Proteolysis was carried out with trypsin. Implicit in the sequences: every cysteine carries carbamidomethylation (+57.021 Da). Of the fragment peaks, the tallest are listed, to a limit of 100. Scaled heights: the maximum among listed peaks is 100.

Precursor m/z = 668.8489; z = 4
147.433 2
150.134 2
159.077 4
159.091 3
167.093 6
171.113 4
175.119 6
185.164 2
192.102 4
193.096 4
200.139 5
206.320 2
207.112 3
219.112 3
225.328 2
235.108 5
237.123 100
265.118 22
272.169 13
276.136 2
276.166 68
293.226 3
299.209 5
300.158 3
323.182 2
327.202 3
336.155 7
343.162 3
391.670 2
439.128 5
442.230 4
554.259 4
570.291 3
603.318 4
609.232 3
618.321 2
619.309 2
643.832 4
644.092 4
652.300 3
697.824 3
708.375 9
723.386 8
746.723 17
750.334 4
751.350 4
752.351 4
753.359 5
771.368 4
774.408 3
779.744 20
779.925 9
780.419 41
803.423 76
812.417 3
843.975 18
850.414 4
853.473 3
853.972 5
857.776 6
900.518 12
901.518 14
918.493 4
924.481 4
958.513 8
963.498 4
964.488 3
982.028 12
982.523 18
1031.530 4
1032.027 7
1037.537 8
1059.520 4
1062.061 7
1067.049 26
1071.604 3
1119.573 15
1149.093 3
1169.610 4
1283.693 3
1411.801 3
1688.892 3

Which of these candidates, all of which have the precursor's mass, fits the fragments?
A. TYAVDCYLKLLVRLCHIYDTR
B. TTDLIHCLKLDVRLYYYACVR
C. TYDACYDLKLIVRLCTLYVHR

A. Count the b and y ions that match: 16 for A, 4 for B and 4 for C.

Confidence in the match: 0.99
Assignments: y_1 at 175.12; y_2 at 276.17; y_4 at 554.26; y_11++ at 723.39; y_12++ at 779.93; y_13++ at 843.98; y_14++ at 900.52; y_16++ at 1062.06; y_16+++ at 708.38; y_17++ at 1119.57; y_17+++ at 746.72; y_18+++ at 779.74; y_19+++ at 803.42; y_20+++ at 857.78; b_2 at 265.12; b_3 at 336.16; a_2 at 237.12; AV internal at 171.11; YA-CO internal at 207.11; YA internal at 235.11; DCY internal at 439.13